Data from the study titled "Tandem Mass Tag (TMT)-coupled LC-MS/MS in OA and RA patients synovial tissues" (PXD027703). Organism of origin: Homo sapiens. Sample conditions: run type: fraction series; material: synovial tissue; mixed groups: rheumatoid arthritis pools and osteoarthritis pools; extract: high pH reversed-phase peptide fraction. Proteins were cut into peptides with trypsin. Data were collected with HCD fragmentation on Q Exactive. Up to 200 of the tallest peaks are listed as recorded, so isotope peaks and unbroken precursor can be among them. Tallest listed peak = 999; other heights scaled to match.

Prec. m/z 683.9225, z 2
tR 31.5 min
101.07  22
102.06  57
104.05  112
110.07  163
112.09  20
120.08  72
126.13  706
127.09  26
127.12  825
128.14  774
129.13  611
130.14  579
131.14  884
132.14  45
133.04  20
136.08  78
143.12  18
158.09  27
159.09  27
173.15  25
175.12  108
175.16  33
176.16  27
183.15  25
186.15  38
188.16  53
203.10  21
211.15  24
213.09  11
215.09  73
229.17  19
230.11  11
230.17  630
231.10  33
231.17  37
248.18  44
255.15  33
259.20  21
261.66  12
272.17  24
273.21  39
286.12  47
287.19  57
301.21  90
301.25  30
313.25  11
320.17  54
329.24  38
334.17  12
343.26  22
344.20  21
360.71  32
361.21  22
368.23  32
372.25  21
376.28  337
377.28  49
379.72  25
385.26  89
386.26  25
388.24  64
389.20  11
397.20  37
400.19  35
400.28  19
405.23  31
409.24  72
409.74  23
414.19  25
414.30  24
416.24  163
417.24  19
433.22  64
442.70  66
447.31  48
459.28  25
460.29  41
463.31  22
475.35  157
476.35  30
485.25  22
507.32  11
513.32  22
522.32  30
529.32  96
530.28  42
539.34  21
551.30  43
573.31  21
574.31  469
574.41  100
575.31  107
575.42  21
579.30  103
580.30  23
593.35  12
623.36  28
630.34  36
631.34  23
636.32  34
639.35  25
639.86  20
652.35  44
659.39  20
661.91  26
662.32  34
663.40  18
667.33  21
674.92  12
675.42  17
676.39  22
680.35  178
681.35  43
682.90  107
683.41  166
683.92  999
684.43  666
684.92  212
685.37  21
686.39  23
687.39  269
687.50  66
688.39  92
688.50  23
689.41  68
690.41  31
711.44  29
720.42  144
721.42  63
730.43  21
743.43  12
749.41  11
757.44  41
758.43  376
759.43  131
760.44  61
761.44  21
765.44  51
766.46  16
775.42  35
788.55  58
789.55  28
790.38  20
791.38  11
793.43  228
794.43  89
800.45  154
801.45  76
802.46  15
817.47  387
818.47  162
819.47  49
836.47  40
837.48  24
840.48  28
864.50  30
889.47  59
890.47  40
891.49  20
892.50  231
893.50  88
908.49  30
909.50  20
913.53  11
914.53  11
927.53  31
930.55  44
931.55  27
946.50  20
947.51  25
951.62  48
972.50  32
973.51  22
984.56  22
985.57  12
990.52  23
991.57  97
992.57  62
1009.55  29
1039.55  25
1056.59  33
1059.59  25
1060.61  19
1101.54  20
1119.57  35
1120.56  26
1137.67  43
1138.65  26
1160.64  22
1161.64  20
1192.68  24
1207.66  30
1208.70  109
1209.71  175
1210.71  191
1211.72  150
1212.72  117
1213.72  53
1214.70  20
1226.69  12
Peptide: (+229.16)-GEYTLVVK(+229.16)
Assignment confidence: 99%
Mods: a TMT 6/10/11-plex tag on the N-terminus and a TMT 6/10/11-plex tag on K8; Monoisotopic mass: 1365.8273 Da; Error: +2.3 ppm; Matched intensity: 55%; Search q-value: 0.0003; Protein match: Filamin-A (FLNA, P21333); Position in protein: 2624-2631; Organism: Homo sapiens; Neutral mass: 1365.830 Da
Matched peaks:
ion	m/z
y(1)	376.28
y(2)	475.35
y(3)	574.41
y(4)	687.50
y(5)	788.55
b(1)	287.19
b(2)	416.24
b(3)	579.30
b(4)	680.35
b(5)	793.43
b(6)	892.50
b(7)	991.57
b(5)-H2O	775.42
a(1)	259.20
a(2)	388.24
a(3)	551.30
a(4)	652.35
a(5)	765.44
a(6)	864.50
p-H2O++	674.92
p++	683.92
immonium E	102.06
immonium Y	136.08
cleaved tag	230.17
tag reporter	126.13
tag reporter	127.12
tag reporter	128.14
tag reporter	129.13
tag reporter	130.14
tag reporter	131.14
tag reporter M+1	132.14
cleaved tag M+1	231.17
y(1) M+1	377.28
b(2) M+1	417.24
y(2) M+1	476.35
y(3) M+1	575.42
b(3) M+1	580.30
p-H2O++ M+1	675.42
b(4) M+1	681.35
p++ M+1	684.43
p++ M+2	684.92
y(4) M+1	688.50
y(5) M+1	789.55
b(5) M+1	794.43
b(6) M+1	893.50
b(7) M+1	992.57
Likely co-fragmented peptide: (+229.16)-AASDIAMTELPPTHPIR (3+, m/z 683.71): y(1) 175.12, b(2) 372.25, y(3) 385.26, b(3) 459.28, y(4) 522.32, b(4) 574.31, y(5) 623.36, b(5) 687.39, y(6) 720.42, b(6) 758.43, y(7) 817.47, b(7) 889.47, y(8) 930.55, b(8) 990.52, y(9) 1059.59, y(10) 1160.64